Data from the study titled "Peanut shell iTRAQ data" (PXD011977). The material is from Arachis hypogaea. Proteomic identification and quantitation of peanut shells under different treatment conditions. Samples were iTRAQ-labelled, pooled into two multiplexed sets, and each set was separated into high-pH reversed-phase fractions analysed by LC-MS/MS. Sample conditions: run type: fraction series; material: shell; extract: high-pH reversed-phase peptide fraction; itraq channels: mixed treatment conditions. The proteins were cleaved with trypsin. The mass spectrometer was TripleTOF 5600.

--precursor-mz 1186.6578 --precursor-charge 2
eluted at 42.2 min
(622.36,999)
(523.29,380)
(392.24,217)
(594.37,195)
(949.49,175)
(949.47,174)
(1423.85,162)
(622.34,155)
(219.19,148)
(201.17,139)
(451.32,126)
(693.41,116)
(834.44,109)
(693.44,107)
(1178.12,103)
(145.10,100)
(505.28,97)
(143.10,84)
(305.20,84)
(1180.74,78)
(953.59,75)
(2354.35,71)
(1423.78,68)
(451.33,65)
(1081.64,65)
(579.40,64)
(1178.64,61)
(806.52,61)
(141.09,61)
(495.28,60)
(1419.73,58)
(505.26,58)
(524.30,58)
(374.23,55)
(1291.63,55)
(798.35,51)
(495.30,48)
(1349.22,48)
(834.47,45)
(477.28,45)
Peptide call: [iTRAQ8plex]-SMVPDDGWVQFLNQK[iTRAQ8plex] (secure)
Modifications: an iTRAQ 8-plex tag on the N-terminus and an iTRAQ 8-plex tag on K15; Formula: C93[13C]14H166N26[15N]2O30S; Precursor error: +23.4 ppm; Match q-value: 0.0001; Residues the ladder does not order: P4-D5, G7-V9, N13-Q14
Annotation: 392.24 (b1), 451.32 (y1), 495.28 (a2), 523.29 (b2), 594.37 (a3), 622.36 (b3), 693.41 (y3), 806.52 (y4), 834.44 (b5), 949.47 (b6), 953.59 (y5), 1081.64 (y6), 1178.12 (parent-NH3++), 1291.63 (b9), 1423.78 (y9)